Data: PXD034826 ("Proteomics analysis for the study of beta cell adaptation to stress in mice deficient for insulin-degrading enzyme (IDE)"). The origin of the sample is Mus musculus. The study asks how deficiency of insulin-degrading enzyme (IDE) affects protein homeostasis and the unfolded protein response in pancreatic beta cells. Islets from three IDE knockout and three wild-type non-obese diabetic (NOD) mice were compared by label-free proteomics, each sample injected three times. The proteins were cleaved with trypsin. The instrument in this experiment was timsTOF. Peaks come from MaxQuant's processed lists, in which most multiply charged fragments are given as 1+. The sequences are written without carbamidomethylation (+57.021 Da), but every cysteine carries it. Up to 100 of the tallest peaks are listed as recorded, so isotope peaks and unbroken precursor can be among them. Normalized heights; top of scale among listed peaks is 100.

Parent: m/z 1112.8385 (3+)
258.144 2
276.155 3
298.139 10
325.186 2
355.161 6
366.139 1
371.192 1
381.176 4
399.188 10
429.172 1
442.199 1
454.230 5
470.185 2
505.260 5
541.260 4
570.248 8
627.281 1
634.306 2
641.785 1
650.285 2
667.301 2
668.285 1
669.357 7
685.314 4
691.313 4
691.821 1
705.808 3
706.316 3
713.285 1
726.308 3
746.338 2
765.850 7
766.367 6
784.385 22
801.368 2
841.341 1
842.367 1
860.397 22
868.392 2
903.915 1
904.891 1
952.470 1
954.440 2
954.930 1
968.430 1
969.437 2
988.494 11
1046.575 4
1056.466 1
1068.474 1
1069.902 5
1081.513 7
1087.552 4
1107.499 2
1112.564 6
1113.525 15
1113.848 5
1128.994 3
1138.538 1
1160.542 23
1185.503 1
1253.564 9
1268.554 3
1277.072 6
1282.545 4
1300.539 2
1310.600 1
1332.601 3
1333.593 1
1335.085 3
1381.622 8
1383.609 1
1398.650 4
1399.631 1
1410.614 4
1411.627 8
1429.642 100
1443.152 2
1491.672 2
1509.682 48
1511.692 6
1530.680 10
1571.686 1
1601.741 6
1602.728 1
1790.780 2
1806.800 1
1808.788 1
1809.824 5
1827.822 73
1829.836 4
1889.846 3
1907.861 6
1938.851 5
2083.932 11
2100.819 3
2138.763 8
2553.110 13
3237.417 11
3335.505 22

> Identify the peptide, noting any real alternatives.
1. VPQESKDPAEGN[Deamidated]GAQPEATPGDGDKPEETQEK (prob. 99%)

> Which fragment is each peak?
258.144 [y2-H2O] | 276.155 [y2] | 298.139 [internal PAE] | 325.186 [b3] | 355.161 [internal PQE] | 399.188 [internal PEAT] | 454.230 [b4] | 470.185 [internal PAEGN[Deamidated]] | 505.260 [y4] | 541.260 [b5] | 570.248 [internal PGDGDK] | 627.281 [b12²⁺] | 634.306 [y5] | 669.357 [b6] | 685.314 [internal PQESKD] | 691.313 [b14²⁺] | 691.821 [b14²⁺ iso1] | 746.338 [b15-H2O²⁺] | 765.850 [y14²⁺] | 766.367 [b7-H2O] | 784.385 [b7] | 801.368 [y15²⁺] | 860.397 [y7] | 868.392 [b17²⁺] | 903.915 [b18²⁺] | 952.470 [b9] | 954.440 [b19²⁺] | 969.437 [y18-H2O²⁺] | 988.494 [y8] | 1081.513 [b10] | 1138.538 [b11] | 1160.542 [y10] | 1253.564 [b12] | 1268.554 [y25-NH3²⁺] | 1277.072 [y25²⁺] | 1310.600 [b13] | 1332.601 [y12] | 1333.593 [y12 iso1] | 1381.622 [b14] | 1411.627 [y13-H2O] | 1429.642 [y13] | 1491.672 [b15-H2O] | 1509.682 [b15] | 1530.680 [y14] | 1601.741 [y15] | 1806.800 [b18] | 1809.824 [y17-H2O] | 1827.822 [y17] | 1889.846 [b19-H2O] | 1907.861 [b19] | 1938.851 [y18-NH3] | 2083.932 [y20] | 2553.110 [y25] | 3237.417 [y31]

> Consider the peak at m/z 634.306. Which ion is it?
m/z 634.306, ion y5, the last 5 residues (ETQEK), charge 1+.

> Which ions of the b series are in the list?
b3, b4, b5, b6, b7, b9, b10, b11, b12, b13, b14, b15, b17, b18 and b19.

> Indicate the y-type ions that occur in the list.
y2, y4, y5, y7, y8, y10, y12, y13, y14, y15, y17, y20, y25 and y31.

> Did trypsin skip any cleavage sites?
1, after K6.